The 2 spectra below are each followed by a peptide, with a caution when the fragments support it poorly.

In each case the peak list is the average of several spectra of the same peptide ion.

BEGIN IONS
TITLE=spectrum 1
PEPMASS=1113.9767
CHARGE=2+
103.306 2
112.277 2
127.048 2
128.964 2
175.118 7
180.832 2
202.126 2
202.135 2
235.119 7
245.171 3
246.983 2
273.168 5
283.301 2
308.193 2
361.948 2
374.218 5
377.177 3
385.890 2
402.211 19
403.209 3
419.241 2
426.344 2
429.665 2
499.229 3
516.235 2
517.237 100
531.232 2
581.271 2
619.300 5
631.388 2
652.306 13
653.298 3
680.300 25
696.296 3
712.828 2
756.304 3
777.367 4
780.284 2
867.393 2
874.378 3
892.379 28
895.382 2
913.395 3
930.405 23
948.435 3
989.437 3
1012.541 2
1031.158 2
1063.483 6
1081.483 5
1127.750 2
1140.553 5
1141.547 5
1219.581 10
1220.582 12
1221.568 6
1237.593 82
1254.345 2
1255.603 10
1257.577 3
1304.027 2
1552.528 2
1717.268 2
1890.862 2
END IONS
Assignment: [iTRAQ4plex]-GAEDYPDPPLPHSYS[Phospho]SDR (confidence 0.45); alternatively [iTRAQ4plex]-GAEDYPDPPLPHS[Phospho]YSSDR (confidence 0.45); alternatively [iTRAQ4plex]-GAEDYPDPPLPHSYSS[Phospho]DR (confidence 0.05)
Positional isomers that this scan does not fully resolve.
Organism: Mus musculus
Ion assignments for the leading candidate: y1 at 175.118; b1 at 202.135; int PH at 235.119; a2 at 245.171; b2 at 273.168; int PPL at 308.193; a3 at 374.218; y3 at 377.177; b3 at 402.211; b3 M+1 at 403.209; b4-H2O at 499.229; b4 at 517.237; y11-H3PO4 2+ at 619.300; a5 at 652.306; a5 M+1 at 653.298; b5 at 680.300; y6-H3PO4 at 696.296; b6 at 777.367; b7-H2O at 874.378; b7 at 892.379; y15 2+ at 913.395; y8-H3PO4 at 930.405; b8 at 989.437; y10-H3PO4 at 1140.553; y10-H3PO4 M+1 at 1141.547; y11-H3PO4 at 1237.593

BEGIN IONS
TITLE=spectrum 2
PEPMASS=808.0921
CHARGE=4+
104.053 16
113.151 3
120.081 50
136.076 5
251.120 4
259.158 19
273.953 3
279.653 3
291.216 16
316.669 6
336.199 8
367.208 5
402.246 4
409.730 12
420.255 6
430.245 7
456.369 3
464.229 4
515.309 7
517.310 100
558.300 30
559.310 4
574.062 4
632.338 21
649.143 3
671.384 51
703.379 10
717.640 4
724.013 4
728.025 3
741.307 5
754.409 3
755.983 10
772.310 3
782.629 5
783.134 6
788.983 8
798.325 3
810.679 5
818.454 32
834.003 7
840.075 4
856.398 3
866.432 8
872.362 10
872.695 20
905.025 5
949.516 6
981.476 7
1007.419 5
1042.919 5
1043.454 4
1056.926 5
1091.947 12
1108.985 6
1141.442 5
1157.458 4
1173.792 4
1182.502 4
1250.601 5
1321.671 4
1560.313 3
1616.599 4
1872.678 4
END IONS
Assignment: [iTRAQ4plex]-ADVQLFMADDAYS[Phospho]HHS[Phospho]GVDYADPEK[iTRAQ4plex] (confidence 0.70); alternatively [iTRAQ4plex]-ADVQLFMADDAY[Phospho]SHHS[Phospho]GVDYADPEK[iTRAQ4plex] (confidence 0.15); alternatively [iTRAQ4plex]-ADVQLFMADDAY[Phospho]S[Phospho]HHSGVDYADPEK[iTRAQ4plex] (confidence 0.15)
Positional isomers that this scan does not fully resolve.
Organism: Mus musculus
Ion assignments for the leading candidate: immonium M at 104.053; immonium F at 120.081; immonium Y at 136.076; y3 2+ at 259.158; y1 at 291.216; y4 2+ at 316.669; a3 at 402.246; y2 at 420.255; b3 at 430.245; y3 at 517.310; b4 at 558.300; b4 M+1 at 559.310; y4 at 632.338; b5 at 671.384; y5 at 703.379; b6 at 818.454; y6 at 866.432; b22 3+ at 905.025; b7 at 949.516; y7 at 981.476; y18-H3PO4 2+ at 1091.947; y19-H3PO4 2+ at 1157.458; b10 at 1250.601

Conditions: The sample was prepared from Mus musculus. Fragmentation used: HCD.